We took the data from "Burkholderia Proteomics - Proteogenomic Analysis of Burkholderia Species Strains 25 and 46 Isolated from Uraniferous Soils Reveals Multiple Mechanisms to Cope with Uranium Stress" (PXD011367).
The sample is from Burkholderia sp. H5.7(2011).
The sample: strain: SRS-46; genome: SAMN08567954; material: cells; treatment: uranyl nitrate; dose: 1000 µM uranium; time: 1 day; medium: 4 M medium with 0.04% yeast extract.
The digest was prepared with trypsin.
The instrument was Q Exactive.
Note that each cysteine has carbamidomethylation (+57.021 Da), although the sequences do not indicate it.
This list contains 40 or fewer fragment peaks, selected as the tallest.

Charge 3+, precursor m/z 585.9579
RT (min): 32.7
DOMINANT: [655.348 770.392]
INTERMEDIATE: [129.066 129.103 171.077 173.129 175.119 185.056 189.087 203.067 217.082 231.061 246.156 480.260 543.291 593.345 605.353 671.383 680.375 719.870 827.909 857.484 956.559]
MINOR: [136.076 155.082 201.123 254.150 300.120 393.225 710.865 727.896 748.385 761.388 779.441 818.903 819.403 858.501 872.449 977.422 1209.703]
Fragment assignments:
175.119: y1+
246.156: y2+
543.291: y5+
671.383: y6+
857.484: y8+
956.559: y9+
1209.703: y12+
605.353: y12++
727.896: y15++
231.061: b2+
203.067: a2+
254.150: internal PGV
Peptide: DDAGGMPGVVSVKPAEAR
Estimated probability: 90%
Next best: none in contention
Modifications: none; Calculated mass: 1754.8621 Da; Precursor error: -5.8 ppm; Matched intensity: 24%; Cleavages seen: 9 of 17; Measured neutral mass: 1754.852 Da